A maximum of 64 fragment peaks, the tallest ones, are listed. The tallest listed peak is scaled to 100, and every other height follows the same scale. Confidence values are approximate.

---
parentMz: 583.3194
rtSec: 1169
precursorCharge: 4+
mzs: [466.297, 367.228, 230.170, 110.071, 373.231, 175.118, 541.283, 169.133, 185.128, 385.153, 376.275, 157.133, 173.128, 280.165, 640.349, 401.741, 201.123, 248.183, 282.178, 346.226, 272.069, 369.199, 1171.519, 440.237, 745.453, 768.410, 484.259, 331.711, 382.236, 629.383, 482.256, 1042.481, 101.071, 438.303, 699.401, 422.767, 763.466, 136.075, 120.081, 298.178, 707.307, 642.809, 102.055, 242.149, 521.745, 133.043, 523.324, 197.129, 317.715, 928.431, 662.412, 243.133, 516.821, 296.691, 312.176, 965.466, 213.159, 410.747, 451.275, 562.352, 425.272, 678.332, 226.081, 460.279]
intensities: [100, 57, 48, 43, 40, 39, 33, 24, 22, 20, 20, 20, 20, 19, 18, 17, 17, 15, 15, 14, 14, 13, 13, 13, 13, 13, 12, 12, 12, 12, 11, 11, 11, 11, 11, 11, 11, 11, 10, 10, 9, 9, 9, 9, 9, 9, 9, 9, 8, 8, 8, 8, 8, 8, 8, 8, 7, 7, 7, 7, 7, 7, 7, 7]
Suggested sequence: (tmt)-HVPVTVLALENC(cam)QVTAH(cam)R
Confidence: 0.75
Runners-up: something else (0.25)
Observed mass: 2329.248 Da
Fragment annotation: 101.071 = immonium Q | 102.055 = immonium E | 110.071 = immonium H | 133.043 = immonium C(cam) | 157.133 = internal LA-CO | 169.133 = internal VP-CO | 173.128 = internal VT-CO | 175.118 = y1 | 185.128 = internal LA | 197.129 = internal VP | 201.123 = internal VT | 213.159 = internal VL | 230.170 = cleaved tag | 243.133 = internal LE | 282.178 = b3++ | 331.711 = b4++ | 367.228 = b1 | 369.199 = y2 | 373.231 = b5-H2O++ | 382.236 = b5++ | 422.767 = b6-H2O++ | 438.303 = a2 | 440.237 = y3 | 466.297 = b2 | 521.745 = y8++ | 541.283 = y4 | 640.349 = y5 | 642.809 = y10++ | 662.412 = b4 | 678.332 = y11++ | 745.453 = b5-H2O | 763.466 = b5 | 768.410 = y6 | 928.431 = y7 | 1042.481 = y8 | 1171.519 = y9

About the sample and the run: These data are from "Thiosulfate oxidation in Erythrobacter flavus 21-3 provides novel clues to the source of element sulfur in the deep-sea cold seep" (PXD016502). Sample source (organism): Qipengyuania flava. Experimental condition: strain: 21-3; genome: CP032228; material: cells; genotype: wild type; medium: 2216E marine broth in artificial seawater. Enzyme: trypsin. How were the spectra acquired? On Q Exactive Plus, using HCD.